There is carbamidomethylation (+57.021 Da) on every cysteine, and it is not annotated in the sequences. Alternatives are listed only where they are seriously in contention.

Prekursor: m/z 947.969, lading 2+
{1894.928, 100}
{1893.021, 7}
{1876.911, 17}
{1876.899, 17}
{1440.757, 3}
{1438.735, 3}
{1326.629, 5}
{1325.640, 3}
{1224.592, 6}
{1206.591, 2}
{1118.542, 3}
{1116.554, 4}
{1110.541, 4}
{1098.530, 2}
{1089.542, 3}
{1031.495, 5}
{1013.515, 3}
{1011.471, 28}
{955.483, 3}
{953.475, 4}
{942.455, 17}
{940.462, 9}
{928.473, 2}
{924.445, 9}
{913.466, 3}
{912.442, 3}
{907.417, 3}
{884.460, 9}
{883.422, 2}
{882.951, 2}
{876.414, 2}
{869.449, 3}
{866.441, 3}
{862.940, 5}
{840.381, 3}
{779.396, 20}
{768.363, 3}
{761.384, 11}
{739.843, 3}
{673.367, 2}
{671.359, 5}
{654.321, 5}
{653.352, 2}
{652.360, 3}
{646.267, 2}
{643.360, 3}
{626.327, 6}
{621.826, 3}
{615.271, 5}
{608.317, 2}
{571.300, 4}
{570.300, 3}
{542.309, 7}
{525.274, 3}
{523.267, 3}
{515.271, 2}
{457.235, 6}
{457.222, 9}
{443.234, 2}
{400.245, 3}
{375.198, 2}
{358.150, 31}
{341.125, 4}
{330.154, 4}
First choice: GNWVLTNVS[Dehydrated]YPGSDYIK (90%)
Elemental formula: C88H127N21O26
Matched intensity: 66%
Bonds covered: 8 of 16
Residues whose order the peaks leave open: G1-W3, P11-K17
Matched peaks: a3 at 330.154; b3-17 at 341.125; b3 at 358.150; b4 at 457.222; a5 at 542.309; b5 at 570.300; a6 at 643.360; b6-18 at 653.352; b6-17 at 654.321; b6 at 671.359; y7-18 at 761.384; b7-17 at 768.363; y7 at 779.396; b8-18 at 866.441; b8 at 884.460; y8-18 at 924.445; y8 at 942.455; b9 at 953.475; y9 at 1011.471; b10-18 at 1098.530; y10 at 1110.541; b10 at 1116.554; y11-18 at 1206.591; y11 at 1224.592; y12 at 1325.640; y13 at 1438.735; prec at 1894.928

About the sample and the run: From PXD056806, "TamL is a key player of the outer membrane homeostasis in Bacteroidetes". Biological source: Flavobacterium johnsoniae. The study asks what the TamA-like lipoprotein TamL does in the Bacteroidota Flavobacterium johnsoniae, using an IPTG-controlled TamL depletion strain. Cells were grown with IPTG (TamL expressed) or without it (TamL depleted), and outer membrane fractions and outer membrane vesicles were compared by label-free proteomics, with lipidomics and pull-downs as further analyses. The sample: medium: CYE medium. Digestion was done with trypsin. Instrument used: timsTOF Pro.